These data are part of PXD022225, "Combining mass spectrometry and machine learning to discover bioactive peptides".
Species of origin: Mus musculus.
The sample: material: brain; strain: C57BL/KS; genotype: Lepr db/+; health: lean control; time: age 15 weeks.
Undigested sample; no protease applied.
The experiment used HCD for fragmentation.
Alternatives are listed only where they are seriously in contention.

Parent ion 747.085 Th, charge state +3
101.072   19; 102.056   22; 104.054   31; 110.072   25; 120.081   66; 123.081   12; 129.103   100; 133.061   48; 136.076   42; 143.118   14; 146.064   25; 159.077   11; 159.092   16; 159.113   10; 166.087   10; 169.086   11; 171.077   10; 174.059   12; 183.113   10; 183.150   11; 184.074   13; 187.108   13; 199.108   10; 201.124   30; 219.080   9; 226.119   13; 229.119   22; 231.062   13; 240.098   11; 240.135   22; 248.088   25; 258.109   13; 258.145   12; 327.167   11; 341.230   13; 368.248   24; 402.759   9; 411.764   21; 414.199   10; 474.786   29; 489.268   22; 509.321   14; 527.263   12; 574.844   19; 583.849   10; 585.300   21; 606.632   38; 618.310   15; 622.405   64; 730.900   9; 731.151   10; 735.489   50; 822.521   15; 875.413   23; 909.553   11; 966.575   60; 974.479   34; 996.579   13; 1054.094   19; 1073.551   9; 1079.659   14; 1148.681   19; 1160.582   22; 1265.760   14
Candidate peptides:
  RIAPALISSGISVVEQEKLDN (very high, 99%)
Modifications: none; Molecular formula: C97H167N27O33; Share of listed intensity explained: 60%; Bond coverage: 15 of 20; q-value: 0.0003; Species: Mus musculus; Neutral mass: 2238.233 Da
What each peak is: 622.405 (b6); 966.575 (b10); 735.489 (b7); 133.061 (y1); 974.479 (y8); 201.124 (int(IS)); 474.786 (b10-H2O 2+); 248.088 (y2); 368.248 (b7 2+); 875.413 (y7); 1160.582 (y10); 229.119 (int(VE)); 102.056 (Imm-E); 489.268 (y4); 240.135 (int(APA)); 411.764 (b8 2+); 574.844 (b12-H2O 2+); 101.072 (Imm-Q); 1054.094 (b20 2+); 1148.681 (b12-H2O); 618.310 (y5); 822.521 (b8); 509.321 (b5); 1079.659 (b11); 1265.760 (b13); 231.062 (y2-NH3); 341.230 (b3); 996.579 (b19 2+); 187.108 (int(SV)); 258.109 (int(EQ)); 258.145 (int(EK)); 909.553 (b9); 240.098 (int(EQ-H2O)); 583.849 (b12 2+); 183.113 (int(IS-H2O)); 159.113 (int(SV-CO)); 1073.551 (y9); 402.759 (b8-H2O 2+)